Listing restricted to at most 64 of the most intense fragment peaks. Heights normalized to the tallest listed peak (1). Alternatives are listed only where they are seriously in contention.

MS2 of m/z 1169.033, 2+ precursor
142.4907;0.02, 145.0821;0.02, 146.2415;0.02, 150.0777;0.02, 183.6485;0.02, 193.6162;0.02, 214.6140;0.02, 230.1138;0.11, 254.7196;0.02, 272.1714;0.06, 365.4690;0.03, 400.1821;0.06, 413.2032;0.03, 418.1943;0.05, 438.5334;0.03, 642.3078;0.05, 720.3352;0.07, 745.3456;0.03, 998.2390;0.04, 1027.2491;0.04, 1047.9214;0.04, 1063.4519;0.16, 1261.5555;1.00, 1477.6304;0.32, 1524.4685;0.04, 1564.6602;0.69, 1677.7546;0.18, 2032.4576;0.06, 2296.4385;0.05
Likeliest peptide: TQSTIEISSEPTPMDEMSTPR
Conf.: 0.90
Not ruled out: none
Mods: none
Molecular formula: C95H157N25O39S2
Calculated mass: 2336.0512 Da
Share of listed intensity explained: 84%
Bond coverage: 9 of 20
Species: Mus musculus
Residues the ladder does not order: T1-Q2, S3-T4, I5-E6, S9-E10, P11-T12, P13-D15, E16-T19, P20-R21
Fragment matches:
230.1138: b2
272.1714: y2
400.1821: b4-H2O
418.1943: b4
642.3078: b6-H2O
720.3352: y6
1063.4519: y9
1261.5555: y11
1477.6304: y13
1564.6602: y14
1677.7546: y15

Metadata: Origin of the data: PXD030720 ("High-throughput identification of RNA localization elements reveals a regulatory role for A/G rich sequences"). organism=Mus musculus. Recorded for this sample: material: RNA pull-down eluate from differentiated neuronal cell lysate; extract: desthiobiotinylated RNA affinity purification. Proteolytic enzyme: trypsin. Instrument of acquisition: Q Exactive HF. Fragments with a clear isotope pattern were recalculated as singly charged ions.